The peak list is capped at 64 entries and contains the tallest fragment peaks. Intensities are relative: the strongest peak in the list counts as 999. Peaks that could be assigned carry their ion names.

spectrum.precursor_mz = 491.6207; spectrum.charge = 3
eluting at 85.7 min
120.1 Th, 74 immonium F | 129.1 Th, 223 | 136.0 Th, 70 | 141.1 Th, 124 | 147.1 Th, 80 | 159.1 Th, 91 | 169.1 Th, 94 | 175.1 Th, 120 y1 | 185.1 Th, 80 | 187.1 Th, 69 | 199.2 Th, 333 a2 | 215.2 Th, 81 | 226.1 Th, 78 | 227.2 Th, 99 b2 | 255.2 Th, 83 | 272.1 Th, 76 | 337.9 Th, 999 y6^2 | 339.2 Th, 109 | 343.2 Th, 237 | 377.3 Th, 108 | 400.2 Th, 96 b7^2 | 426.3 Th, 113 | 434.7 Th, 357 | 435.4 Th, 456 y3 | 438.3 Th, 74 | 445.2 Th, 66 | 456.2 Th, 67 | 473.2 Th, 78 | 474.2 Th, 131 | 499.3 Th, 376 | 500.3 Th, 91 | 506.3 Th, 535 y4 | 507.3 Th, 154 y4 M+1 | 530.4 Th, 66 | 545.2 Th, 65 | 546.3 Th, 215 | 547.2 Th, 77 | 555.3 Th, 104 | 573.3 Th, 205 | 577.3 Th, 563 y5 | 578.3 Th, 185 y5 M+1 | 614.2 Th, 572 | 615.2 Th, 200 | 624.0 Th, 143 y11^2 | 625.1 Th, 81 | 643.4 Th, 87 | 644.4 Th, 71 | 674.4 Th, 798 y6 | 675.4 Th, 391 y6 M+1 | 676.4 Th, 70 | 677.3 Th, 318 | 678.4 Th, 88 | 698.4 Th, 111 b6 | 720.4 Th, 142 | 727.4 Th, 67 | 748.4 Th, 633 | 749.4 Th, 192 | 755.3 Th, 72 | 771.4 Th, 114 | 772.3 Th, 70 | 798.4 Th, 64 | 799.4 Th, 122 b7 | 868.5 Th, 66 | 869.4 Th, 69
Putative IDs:
* IIKVDETPAAFLR	0.99
PTMs: none
Calculated mass: 1471.8399 Da
Precursor mass error: +0.3 ppm
Matched intensity: 44%
Bond coverage: 7 of 12
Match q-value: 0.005
Protein: Piwi-like protein 4 (Piwil4, Q8CGT6)
Precursor neutral mass: 1471.840 Da
Residues the ladder does not order: K3-E6, F11-L12

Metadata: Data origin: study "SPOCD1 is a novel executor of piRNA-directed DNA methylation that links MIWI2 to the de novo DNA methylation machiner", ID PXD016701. organism=Mus musculus. Experimental condition: material: foetal testis; time: embryonic day 16.5; genotype: wild type; treatment: benzonase; extract: anti-HA immunoprecipitation. Enzymatic digestion was performed using trypsin. Fragmentation by HCD; spectra measured on Orbitrap Fusion Lumos. Fragments were measured at unit resolution, so match them within 0.5 m/z.